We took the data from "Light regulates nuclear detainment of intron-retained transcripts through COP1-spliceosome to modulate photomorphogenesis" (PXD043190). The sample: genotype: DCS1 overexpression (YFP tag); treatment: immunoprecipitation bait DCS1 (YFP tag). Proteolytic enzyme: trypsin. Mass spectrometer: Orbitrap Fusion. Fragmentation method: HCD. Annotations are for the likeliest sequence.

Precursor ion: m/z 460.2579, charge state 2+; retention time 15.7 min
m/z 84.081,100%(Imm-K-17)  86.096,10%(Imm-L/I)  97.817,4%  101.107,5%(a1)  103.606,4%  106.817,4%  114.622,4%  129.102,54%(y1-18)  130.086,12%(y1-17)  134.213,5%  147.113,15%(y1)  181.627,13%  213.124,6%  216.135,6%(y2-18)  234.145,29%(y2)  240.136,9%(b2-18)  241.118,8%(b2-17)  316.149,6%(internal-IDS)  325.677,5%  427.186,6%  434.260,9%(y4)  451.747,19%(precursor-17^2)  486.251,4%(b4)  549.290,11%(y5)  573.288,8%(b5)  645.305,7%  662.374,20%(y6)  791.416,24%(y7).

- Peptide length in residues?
  The peptide has 8 residues.

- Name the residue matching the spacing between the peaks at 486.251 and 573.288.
  The gap amounts to 87.037; the matching residue is serine (S) at residue mass 87.032.

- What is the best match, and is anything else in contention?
  KEIDSISK - 0.99

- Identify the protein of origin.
  Thylakoid lumenal 29 kDa protein, chloroplastic (TL29, P82281), residues 166 to 173; the same sequence is also encoded elsewhere (other genes: 2).

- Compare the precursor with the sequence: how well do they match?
  From the calculated m/z, 460.2584, an error of -1.0 ppm follows.

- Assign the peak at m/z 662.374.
  At m/z 662.374: y6, corresponding to the last 6 residues (IDSISK), charge 1+.

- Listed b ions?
  b4 and b5.